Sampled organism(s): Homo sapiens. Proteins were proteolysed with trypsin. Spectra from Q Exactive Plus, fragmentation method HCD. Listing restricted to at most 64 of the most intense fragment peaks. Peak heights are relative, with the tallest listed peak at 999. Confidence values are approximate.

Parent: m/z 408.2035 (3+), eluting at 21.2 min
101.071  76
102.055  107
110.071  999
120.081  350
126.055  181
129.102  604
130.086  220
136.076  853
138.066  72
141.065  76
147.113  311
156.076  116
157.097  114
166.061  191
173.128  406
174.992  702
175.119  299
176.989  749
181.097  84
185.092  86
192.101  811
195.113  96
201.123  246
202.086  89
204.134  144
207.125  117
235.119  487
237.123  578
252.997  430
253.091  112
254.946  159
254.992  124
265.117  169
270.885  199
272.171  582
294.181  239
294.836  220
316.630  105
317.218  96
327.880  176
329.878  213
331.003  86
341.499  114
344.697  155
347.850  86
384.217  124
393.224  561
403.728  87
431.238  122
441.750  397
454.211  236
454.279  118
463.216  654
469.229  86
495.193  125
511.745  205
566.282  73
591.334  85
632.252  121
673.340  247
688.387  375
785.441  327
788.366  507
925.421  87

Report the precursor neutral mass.
1221.589 Da, the result of (m/z minus 1.00728) times 3.

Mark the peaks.
y1 +K	147.113
y2 +F	294.181
y3 +H	431.238
y5 +NQ	673.340
y6 +N[Deamidated]	788.366
y7 +H	925.421
y7^2+	463.216
y8^2+ +P	511.745
y8^3+	341.499
b2 +IS	201.123
y1-H2O	129.102
y1-NH3	130.086
a2	173.128
internal HN[Deamidated]NQ	495.193
Q immonium	101.071
H immonium	110.071
F immonium	120.081

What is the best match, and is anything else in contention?
ISPHN[Deamidated]NQHFK
Assignment confidence: 0.95